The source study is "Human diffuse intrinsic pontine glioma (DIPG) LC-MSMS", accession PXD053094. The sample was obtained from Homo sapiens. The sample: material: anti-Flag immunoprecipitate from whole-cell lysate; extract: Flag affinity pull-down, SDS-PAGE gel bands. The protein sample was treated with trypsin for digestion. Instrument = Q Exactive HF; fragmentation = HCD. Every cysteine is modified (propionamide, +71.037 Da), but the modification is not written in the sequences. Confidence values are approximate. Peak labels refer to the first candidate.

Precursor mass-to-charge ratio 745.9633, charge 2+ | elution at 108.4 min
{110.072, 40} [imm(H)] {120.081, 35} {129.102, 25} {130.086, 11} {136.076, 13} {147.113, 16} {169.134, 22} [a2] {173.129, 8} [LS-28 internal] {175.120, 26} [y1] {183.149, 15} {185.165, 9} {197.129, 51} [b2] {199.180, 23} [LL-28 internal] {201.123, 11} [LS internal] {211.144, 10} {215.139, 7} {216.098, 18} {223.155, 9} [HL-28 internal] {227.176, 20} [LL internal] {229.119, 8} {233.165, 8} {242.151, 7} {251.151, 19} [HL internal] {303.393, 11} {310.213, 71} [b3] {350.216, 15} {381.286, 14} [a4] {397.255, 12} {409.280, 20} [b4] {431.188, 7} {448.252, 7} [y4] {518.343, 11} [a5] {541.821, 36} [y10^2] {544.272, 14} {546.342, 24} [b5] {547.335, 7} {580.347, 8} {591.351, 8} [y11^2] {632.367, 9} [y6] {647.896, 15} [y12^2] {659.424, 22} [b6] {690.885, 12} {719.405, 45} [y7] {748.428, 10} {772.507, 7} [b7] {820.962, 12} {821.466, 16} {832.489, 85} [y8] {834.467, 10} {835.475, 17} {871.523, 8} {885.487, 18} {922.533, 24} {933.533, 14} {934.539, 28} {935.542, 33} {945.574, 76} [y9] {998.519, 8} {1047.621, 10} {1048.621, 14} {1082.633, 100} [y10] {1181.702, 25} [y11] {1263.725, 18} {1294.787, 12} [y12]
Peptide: PVLVHLLSAISSVR (confidence 99%)
Modifications: none
Formula: C68H119N19O18
Theoretical neutral mass: 1489.8980 Da
Error: +9.4 ppm
Explained intensity: 62%
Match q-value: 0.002
From protein: Exosome RNA helicase MTR4 (MTREX, P42285)
Location: 730-743